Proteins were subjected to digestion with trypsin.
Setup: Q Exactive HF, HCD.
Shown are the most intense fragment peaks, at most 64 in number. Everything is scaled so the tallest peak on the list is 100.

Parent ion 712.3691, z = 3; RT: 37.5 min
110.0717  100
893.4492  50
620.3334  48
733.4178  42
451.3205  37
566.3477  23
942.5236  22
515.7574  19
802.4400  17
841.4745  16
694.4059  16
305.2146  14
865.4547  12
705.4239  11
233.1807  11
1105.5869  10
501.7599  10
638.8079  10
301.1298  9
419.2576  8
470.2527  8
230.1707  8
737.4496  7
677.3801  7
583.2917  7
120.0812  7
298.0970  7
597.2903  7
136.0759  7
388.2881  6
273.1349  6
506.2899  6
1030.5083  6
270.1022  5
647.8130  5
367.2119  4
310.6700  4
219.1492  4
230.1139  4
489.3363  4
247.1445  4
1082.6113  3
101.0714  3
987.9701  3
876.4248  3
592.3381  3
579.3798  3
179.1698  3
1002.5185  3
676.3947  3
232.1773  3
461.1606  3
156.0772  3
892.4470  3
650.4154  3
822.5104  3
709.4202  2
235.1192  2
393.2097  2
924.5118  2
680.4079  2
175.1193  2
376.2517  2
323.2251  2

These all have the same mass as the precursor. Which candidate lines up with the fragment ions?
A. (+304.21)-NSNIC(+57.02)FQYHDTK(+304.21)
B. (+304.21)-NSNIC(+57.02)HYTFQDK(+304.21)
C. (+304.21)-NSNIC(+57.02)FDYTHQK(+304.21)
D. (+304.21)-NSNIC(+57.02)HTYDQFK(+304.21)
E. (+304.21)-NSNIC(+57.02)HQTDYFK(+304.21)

(+304.21)-NSNIC(+57.02)HYTFQDK(+304.21), option B. b and y ions matched to peaks: 6 for A, 15 for B, 7 for C, 11 for D and 9 for E.

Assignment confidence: very high, 99%
Peak annotations: 451.3205 (y1), 566.3477 (y2), 694.4059 (y3), 841.4745 (y4), 942.5236 (y5), 1105.5869 (y6), 419.2576 (b1), 506.2899 (b2), 620.3334 (b3), 733.4178 (b4), 893.4492 (b5), 1030.5083 (b6), 515.7574 (b6++), 597.2903 (b7++), 647.8130 (b8++), 676.3947 (y3-H2O), 677.3801 (y3-NH3), 924.5118 (y5-H2O), 876.4248 (b5-NH3), 638.8079 (b8-H2O++), 592.3381 (a3), 705.4239 (a4), 865.4547 (a5), 1002.5185 (a6), 270.1022 (int C(+57.02)H-CO), 273.1349 (int HY-CO), 298.0970 (int C(+57.02)H), 301.1298 (int HY), 461.1606 (int C(+57.02)HY), 101.0714 (Q immonium), 110.0717 (H immonium), 120.0812 (F immonium), 136.0759 (Y immonium), 305.2146 (whole tag)